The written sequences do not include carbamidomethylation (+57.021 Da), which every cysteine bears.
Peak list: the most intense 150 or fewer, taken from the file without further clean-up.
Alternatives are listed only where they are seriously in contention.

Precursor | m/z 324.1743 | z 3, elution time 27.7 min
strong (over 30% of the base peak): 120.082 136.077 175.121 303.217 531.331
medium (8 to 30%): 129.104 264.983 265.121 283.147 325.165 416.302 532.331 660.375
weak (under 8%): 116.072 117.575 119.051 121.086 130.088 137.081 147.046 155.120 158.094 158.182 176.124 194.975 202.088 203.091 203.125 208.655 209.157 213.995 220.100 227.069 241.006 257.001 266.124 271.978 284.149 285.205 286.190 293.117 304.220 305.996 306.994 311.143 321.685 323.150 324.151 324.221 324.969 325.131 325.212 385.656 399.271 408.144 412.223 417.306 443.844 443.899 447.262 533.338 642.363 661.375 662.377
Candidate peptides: {"FYEDIKR": "high"}
Chemical formula: C45H67N11O13
Bonds covered: 6 of 6
From protein: Sulfotransferase 1C2 (SULT1C2, O00338)
Protein positions: 193-199
Organism: Homo sapiens
Observed mass: 969.501 Da
Order taken from the database: none
Ions assigned: 175.121 y1, 303.217 y2, 416.302 y3, 208.655 y3²⁺, 531.331 y4, 660.375 y5, 412.223 y6²⁺, 311.143 b2, 158.094 y1-NH3, 285.205 y2-H2O, 286.190 y2-NH3, 399.271 y3-NH3, 642.363 y5-H2O, 321.685 y5-H2O²⁺, 283.147 a2, 265.121 internal YE-CO, 293.117 internal YE, 408.144 internal YED, 120.082 immonium F, 136.077 immonium Y, 121.086 immonium F+i, 137.081 immonium Y+i, 176.124 y1+i, 209.157 y3²⁺+i, 266.124 internal YE-CO+i, 284.149 a2+i, 304.220 y2+i, 417.306 y3+i, 532.331 y4+i, 533.338 y4+2i, 661.375 y5+i, 662.377 y5+2i

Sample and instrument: Material from Homo sapiens was analysed. Fragmentation method: HCD.